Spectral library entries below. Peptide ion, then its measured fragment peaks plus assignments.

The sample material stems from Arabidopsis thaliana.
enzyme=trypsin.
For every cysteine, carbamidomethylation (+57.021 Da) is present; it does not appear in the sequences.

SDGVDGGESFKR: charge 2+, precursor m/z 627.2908
92.017 = 5
98.079 = 5
110.071 = 19
114.695 = 6
123.165 = 6
129.102 = 66 <int(GV-CO)>
130.086 = 6
131.231 = 5
147.113 = 10
157.061 = 10
157.097 = 10 <int(GV)>
167.056 = 6
175.071 = 17 <a2>
175.119 = 28 <y1>
178.053 = 18
199.180 = 8
203.066 = 22 <b2>
203.126 = 5
209.092 = 6
210.025 = 23
225.042 = 8
226.041 = 5
226.120 = 6
239.095 = 13
253.088 = 6
253.987 = 17
260.087 = 71 <b3>
272.123 = 8 <int(DGV)>
285.535 = 5
295.140 = 9
303.214 = 5 <y2>
306.484 = 6
313.151 = 27
321.636 = 5
330.932 = 6
331.161 = 28
366.767 = 5
390.703 = 5 <y7 2+>
445.823 = 6
448.215 = 9 <y8 2+>
473.893 = 5
526.261 = 22 <y10 2+>
537.314 = 10 <y4>
618.294 = 8
618.788 = 6
666.361 = 9 <y5>
723.382 = 12 <y6>
780.398 = 49 <y7>
895.425 = 100 <y8>
1051.516 = 10 <y10>
Posterior probability: 99%

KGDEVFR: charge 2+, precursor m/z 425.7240
60.045 = 3
67.055 = 2
68.717 = 3
68.721 = 7
69.071 = 2
70.066 = 16
71.086 = 2
72.082 = 22 <V immonium>
74.061 = 8
76.022 = 2
84.045 = 2 <E-H2O immonium>
84.081 = 100 <K-NH3 immonium>
85.065 = 3
86.097 = 17
87.056 = 2
88.040 = 3 <D immonium>
101.071 = 3
101.108 = 5 <a1>
102.055 = 5 <E immonium>
102.092 = 2
110.072 = 11
112.087 = 2 <R-NH3 immonium>
120.081 = 5 <F immonium>
129.067 = 2
129.102 = 49
130.086 = 4
136.076 = 5
141.102 = 3
147.113 = 6
155.070 = 2
158.092 = 3 <y1-NH3>
169.097 = 3 <b2-NH3>
169.133 = 9
173.130 = 2
175.119 = 15 <y1>
178.052 = 2
186.124 = 2 <b2>
193.987 = 2
197.129 = 2
200.139 = 5
201.124 = 2
209.103 = 2
240.133 = 2
248.162 = 3
281.096 = 2
282.019 = 4
299.106 = 2
301.149 = 2 <b3>
302.095 = 2
304.105 = 2
305.115 = 2
305.160 = 3 <y2-NH3>
322.117 = 2
322.188 = 3 <y2>
341.221 = 2
342.194 = 2
365.212 = 2
417.212 = 18 <precursor-NH3 2+>
421.255 = 4 <y3>
471.710 = 2
550.298 = 7 <y4>
653.352 = 2
665.325 = 5 <y5>
722.346 = 23 <y6>
Posterior probability: 99%

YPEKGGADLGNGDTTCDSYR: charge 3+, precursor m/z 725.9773
159.091 = 7
160.042 = 13
175.118 = 12 <y1>
176.020 = 13
178.053 = 59
210.025 = 100
212.040 = 12
215.140 = 8
217.080 = 8
220.926 = 14
234.024 = 9
325.111 = 10
338.181 = 8 <y2>
425.211 = 14 <y3>
441.753 = 10
443.238 = 11
456.319 = 11
540.237 = 15 <y4>
549.300 = 9
700.271 = 32 <y5>
703.357 = 9
731.754 = 10
801.321 = 22 <y6>
818.367 = 21 <b8>
902.369 = 35 <y7>
903.359 = 11
938.485 = 11
1017.395 = 17 <y8>
1018.386 = 11
1074.419 = 29 <y9>
2202.954 = 10
Posterior probability: 99%

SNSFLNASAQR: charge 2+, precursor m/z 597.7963
84.045 = 7 <Q-NH3 immonium>
84.081 = 10
85.011 = 5
86.097 = 17 <L/I immonium>
92.017 = 10
97.733 = 5
101.006 = 2
101.071 = 2 <Q immonium>
102.055 = 2
110.071 = 8
115.021 = 2
115.087 = 5
120.081 = 6 <F immonium>
123.989 = 4
129.102 = 19
130.086 = 4
133.043 = 3
136.076 = 13
143.082 = 4
146.064 = 10
147.112 = 7
157.061 = 3
160.043 = 5
175.119 = 7 <y1>
176.020 = 3
178.053 = 43
180.050 = 3
185.055 = 3 <b2-NH3>
185.165 = 2
187.144 = 3
193.097 = 5
194.030 = 2
199.180 = 2
200.103 = 3
201.123 = 3
202.082 = 9 <b2>
207.114 = 2
210.025 = 100
212.022 = 3
212.040 = 8
214.036 = 2
244.165 = 3
262.058 = 3
262.151 = 6
271.103 = 4 <b3-H2O>
289.114 = 5 <b3>
391.161 = 4
461.244 = 6 <y4>
532.281 = 5 <y5>
545.145 = 3
549.280 = 2
578.290 = 4
601.364 = 2
646.322 = 15 <y6>
702.412 = 6
742.387 = 2 <y7-NH3>
759.410 = 14 <y7>
831.455 = 3
834.069 = 2
891.489 = 2
906.469 = 6 <y8>
993.499 = 4 <y9>
1042.229 = 2
1194.416 = 2
Posterior probability: 99%